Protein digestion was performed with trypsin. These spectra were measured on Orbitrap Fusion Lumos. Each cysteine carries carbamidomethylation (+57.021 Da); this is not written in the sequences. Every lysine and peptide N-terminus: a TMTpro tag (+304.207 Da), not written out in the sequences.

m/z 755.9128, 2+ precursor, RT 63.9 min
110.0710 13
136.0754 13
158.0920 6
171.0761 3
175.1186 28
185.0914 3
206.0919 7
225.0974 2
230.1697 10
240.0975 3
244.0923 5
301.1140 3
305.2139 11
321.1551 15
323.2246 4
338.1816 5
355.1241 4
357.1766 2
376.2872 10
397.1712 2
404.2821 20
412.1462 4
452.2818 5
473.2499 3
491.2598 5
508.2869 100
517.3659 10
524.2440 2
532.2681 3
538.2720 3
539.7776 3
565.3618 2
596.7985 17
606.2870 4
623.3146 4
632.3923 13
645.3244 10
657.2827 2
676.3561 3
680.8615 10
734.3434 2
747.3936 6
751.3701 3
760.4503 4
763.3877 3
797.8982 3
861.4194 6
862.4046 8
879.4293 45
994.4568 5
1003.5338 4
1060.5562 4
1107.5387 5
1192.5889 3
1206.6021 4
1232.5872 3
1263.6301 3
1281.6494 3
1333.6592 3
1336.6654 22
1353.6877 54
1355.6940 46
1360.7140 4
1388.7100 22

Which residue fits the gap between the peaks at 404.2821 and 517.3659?
Here the gap is 113.0838, a match for leucine or isoleucine (L/I) with its residue mass of 113.0841.

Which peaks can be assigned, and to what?
y1 +R at 175.12 | y2 +Y at 338.18 | y4 +GL at 508.29 | y5 +N(deam) at 623.31 | y6 +Q at 751.37 | y7 +Q at 879.43 | y8 +D at 994.46 | y9 +I at 1107.54 | b1 +V at 404.28 | b2 +I at 517.37 | b3 +D at 632.39 | b4 +Q at 760.45 | b6 +QN(deam) at 1003.53 | b7 +G at 1060.56 | y1-NH3 at 158.09 | y2-NH3 at 321.16 | y4-NH3 at 491.26 | y5-NH3 at 606.29 | y6-NH3 at 734.34 | y7-NH3 at 862.40 | a1 at 376.29 | prec-NH3(2+) at 747.39 | int(DQ) at 244.09 | int(QN(deam)G) at 301.11 | int(IDQ) at 357.18 | immonium Y at 136.08 | cleaved tag at 305.21

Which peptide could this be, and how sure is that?
VIDQQN(deam)GLYR
Estimated confidence: 99%
Competing matches: -

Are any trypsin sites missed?
No, none.

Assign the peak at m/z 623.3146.
It is y5 at m/z 623.3146: the last 5 residues (NGLYR), charge 1+.

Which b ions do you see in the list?
b1, b2, b3, b4, b6 and b7.